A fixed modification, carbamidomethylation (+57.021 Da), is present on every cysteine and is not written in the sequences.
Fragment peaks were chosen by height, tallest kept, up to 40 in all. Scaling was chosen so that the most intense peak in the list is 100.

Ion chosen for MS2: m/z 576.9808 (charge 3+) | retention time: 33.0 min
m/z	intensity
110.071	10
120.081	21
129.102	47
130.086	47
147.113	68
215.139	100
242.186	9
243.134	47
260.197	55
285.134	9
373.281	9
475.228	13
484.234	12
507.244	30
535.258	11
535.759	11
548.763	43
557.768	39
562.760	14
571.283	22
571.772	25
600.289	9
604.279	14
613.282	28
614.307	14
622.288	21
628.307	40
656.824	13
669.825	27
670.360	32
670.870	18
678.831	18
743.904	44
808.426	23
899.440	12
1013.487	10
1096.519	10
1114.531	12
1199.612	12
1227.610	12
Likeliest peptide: LEFHRLSEENTLLK
Assignment confidence: 99%
Modified residues: none; Calculated mass: 1727.9206 Da; Precursor error: -0.0 ppm; Share of listed intensity explained: 59%; Precursor neutral mass: 1727.921 Da
Annotated peaks:
147.11 y1
260.20 y2
373.28 y3
743.90 y12^2
808.43 y13^2
243.13 b2
571.28 b9^2
628.31 b10^2
678.83 b11^2
129.10 y1-18
130.09 y1-17
242.19 y2-18
669.83 b11-18^2
215.14 a2
285.13 int FH
110.07 immonium H
120.08 immonium F

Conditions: Experimental condition: run type: standard. The method of fragmentation was HCD. No biological sample was used; the peptides were synthesised.